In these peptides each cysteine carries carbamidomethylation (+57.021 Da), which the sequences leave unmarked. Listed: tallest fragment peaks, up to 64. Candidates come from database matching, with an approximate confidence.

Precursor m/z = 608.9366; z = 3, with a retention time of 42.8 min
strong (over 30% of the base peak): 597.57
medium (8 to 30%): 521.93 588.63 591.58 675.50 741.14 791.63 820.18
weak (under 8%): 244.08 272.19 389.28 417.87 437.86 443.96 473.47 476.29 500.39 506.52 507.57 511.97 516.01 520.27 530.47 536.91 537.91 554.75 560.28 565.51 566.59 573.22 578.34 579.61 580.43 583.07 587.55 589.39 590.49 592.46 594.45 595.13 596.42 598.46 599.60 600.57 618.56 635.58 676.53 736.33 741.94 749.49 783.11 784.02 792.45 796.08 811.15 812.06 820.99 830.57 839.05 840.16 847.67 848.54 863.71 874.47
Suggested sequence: WGTMNYWHNDTFPR
Est. probability: 0.99
Close rivals: none in contention
Chemical formula: C84H109N23O22S
Backbone bonds with an ion: 7 of 13
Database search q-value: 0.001
Protein match: Uncharacterized protein (Tb11.47.0024, Q387C7)
Location: 127-140
Organism: Trypanosoma brucei
Measured neutral mass: 1823.788 Da
Stretches of unproven order: N5-H8, N9-D10, T11-F12, P13-R14
Explained peaks: 272.19 = y2, 520.27 = y4, 749.49 = y6, 675.50 = y10^2+, 741.14 = y11^2+, 791.63 = y12^2+, 820.18 = y13^2+, 244.08 = b2, 476.29 = b4, 521.93 = y12-18^3+

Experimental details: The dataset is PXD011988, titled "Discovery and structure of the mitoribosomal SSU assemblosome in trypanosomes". The specimen is from Trypanosoma brucei brucei TREU927. The sample: strain: TREU927; material: affinity-purified mitoribosomal small subunit assembly intermediate. The digest was prepared with trypsin. MS instrument: LTQ Orbitrap Elite. Fragment masses are of low resolution, good to about 0.5 m/z.